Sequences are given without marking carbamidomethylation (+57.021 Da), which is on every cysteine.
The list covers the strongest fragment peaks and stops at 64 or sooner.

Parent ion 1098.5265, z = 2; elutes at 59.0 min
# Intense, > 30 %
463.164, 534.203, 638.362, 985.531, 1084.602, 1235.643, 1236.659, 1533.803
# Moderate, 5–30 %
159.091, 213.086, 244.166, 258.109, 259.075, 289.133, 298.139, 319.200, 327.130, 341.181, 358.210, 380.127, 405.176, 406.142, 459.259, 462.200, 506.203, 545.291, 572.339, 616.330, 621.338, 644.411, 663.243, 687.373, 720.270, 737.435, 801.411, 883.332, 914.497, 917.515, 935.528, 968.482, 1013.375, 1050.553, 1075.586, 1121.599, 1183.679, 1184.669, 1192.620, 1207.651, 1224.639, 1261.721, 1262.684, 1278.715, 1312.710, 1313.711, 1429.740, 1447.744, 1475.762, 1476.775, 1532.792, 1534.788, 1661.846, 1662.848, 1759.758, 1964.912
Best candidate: QMFGAEGYEVVAINDLTNPK (confidence 0.90)
Molecular formula: C97H150N24O32S; Calculated monoisotopic mass: 2195.0569 Da; Precursor mass error: -8.4 ppm; Bond coverage: 14 of 19; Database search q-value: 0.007; Observed mass: 2195.038 Da
Annotation:
244.166  y2
258.109  int GAE
341.181  y3-NH3
358.210  y3
405.176  int FGAE
459.259  y4
572.339  y5
687.373  y6
801.411  y7
914.497  y8
985.531  y9
1084.602  y10
1183.679  y11
1312.710  y12
1313.711  y12 isotope
1475.762  y13
1476.775  y13 isotope
1532.792  y14
1533.803  y14 isotope
1661.846  y15
1662.848  y15 isotope

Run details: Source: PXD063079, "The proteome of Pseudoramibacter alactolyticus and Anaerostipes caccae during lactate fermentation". Species listed for the study: Anaerostipes caccae and Pseudoramibacter alactolyticus. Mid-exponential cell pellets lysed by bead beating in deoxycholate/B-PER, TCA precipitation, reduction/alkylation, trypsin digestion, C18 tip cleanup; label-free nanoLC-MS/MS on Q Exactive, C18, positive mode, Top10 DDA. Proteins were subjected to digestion with trypsin. Measured on Q Exactive (HCD).